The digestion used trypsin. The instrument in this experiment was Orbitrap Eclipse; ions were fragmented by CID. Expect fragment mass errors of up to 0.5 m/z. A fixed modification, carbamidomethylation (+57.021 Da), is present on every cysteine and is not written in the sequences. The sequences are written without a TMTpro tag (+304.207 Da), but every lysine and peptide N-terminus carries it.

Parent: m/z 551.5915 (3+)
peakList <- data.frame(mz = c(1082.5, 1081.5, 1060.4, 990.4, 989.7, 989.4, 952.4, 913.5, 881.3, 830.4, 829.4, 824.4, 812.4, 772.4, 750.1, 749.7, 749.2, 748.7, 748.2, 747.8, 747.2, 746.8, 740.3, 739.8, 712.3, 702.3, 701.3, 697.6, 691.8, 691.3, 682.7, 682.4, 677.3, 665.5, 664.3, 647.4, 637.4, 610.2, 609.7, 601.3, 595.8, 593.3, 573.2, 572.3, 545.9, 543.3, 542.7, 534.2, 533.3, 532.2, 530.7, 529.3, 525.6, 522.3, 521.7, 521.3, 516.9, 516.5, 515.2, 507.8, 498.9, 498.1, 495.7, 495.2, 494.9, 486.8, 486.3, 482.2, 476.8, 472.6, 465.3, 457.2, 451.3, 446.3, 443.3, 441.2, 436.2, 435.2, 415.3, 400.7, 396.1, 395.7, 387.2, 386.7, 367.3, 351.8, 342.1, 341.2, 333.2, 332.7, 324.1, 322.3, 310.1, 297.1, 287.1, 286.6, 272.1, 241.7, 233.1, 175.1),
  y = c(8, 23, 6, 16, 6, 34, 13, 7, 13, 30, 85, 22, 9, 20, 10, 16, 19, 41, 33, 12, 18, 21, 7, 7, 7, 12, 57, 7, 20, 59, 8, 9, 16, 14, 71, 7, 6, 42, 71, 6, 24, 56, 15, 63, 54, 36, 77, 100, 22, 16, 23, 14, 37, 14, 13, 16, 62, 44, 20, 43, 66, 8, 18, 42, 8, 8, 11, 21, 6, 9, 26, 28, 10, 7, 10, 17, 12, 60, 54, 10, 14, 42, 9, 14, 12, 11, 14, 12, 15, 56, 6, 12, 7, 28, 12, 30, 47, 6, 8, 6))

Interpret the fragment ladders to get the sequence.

The precursor is at m/z 551.5915, its charge is 3+, and its neutral mass is 1651.753 Da.

In the y series, reading runs from the C-terminus and begins at water plus a proton (19.018):
y1 175.1: +156.1 = R
y2 272.1: +97.0 = P
y3 435.2: +163.1 = Y
y4 572.3: +137.1 = H
y5 701.3: +129.0 = E
y6 772.4: +71.1 = A
y7 829.4: +57.0 = G
y8 989.4: +160.0 = C(+57.02)
y9 1060.4: +71.0 = A
MH+ exceeds the last y ion by 592.4, corresponding to possibly C(+57.02) + Q, after taking off the terminal +304.21 (order not shown)

b-ion ladder, read starting at the N-terminus, from a single proton (1.007):
b1 465.3: +464.3 = C(+57.02) with the terminal +304.21
b2 593.3: +128.0 = Q
b3 664.3: +71.0 = A
b4 824.4: +160.1 = C(+57.02)
b5 881.3: +56.9 = G
b6 952.4: +71.1 = A
b7 1081.5: +129.1 = E

The assignment is CQACGAEHYPR, and calculation gives its mass as 1651.752 Da.

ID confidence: 99%
Fragment matches: 829.4 -> y7 | 609.7 -> b8(2+) | 664.3 -> b3 | 572.3 -> y4 | 435.2 -> y3 | 691.3 -> b9(2+) | 701.3 -> y5 | 593.3 -> b2 | 545.9 -> parent-18(3+) | 415.3 -> y7(2+) | 272.1 -> y2 | 495.2 -> y8(2+) | 989.4 -> y8 | 830.4 -> y7 isotope | 465.3 -> b1 | 530.7 -> y9(2+) | 1081.5 -> b7 | 824.4 -> b4 | 772.4 -> y6 | 441.2 -> b5(2+) | 532.2 -> b7-18(2+) | 573.2 -> y4 isotope | 386.7 -> y6(2+) | 952.4 -> b6 | 881.3 -> b5 | 702.3 -> y5 isotope | 436.2 -> y3 isotope | 682.4 -> b9-18(2+) | 812.4 -> y7-17 | 1082.5 -> b7 isotope | 647.4 -> b3-17 | 739.8 -> b10(2+) | 1060.4 -> y9 | 175.1 -> y1 | 476.8 -> b6(2+)